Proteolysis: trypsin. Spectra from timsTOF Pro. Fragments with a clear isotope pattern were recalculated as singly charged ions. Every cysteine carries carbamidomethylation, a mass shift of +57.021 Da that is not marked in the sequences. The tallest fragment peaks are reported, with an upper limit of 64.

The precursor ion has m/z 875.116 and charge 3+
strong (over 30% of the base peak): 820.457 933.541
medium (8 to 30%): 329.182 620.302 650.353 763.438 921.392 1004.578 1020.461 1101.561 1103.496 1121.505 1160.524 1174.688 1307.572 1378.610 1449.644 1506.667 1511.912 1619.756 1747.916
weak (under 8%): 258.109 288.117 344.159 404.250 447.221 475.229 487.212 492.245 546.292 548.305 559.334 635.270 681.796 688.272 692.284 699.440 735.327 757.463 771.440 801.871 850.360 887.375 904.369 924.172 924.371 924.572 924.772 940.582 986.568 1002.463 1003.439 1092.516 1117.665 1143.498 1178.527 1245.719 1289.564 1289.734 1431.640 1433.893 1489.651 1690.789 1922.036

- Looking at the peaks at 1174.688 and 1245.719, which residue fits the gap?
  The spacing comes out at 71.031. That corresponds to alanine (A), residue mass 71.037.

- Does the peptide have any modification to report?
  Yes. On the peptide: oxidation on M22.

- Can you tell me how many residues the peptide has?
  The peptide is 26 residues long.

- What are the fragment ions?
  404.250 (y4), 650.353 (y6 +VM[+15.9949]), 763.438 (y7 +L), 820.457 (y8 +G), 933.541 (y9 +L), 1004.578 (y10 +A), 1117.665 (y11 +L), 559.334 (y11^2), 1174.688 (y12 +G), 1245.719 (y13 +A), 329.182 (b3 +TNL), 492.245 (b4 +Y), 620.302 (b5 +Q), 735.327 (b6 +D), 850.360 (b7 +D), 921.392 (b8 +A), 1020.461 (b9 +V), 1121.505 (b10 +T), 1178.527 (b11 +G), 1307.572 (b12 +E), 1378.610 (b13 +A), 1449.644 (b14 +A), 1506.667 (b15 +G), 1619.756 (b16 +L), 1690.789 (b17 +A), 699.440 (y7-CH4SO), 940.582 (y10-CH4SO), 986.568 (y10-H2O), 904.369 (b8-NH3), 1003.439 (b9-NH3), 1103.496 (b10-H2O), 1160.524 (b11-H2O), 1289.564 (b12-H2O), 1431.640 (b14-H2O), 1489.651 (b15-NH3), 258.109 (internal GEA), 288.117 (internal TGE)

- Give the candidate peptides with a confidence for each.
  TNLYQDDAVTGEAAGLALGLVM[+15.9949]LGSK
Confidence: 99%
Lower-ranked matches: none in contention

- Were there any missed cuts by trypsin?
  Zero missed sites.

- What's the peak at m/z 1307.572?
  Peak at m/z 1307.572, assigned b12: the first 12 residues (TNLYQDDAVTGE), charge 1+.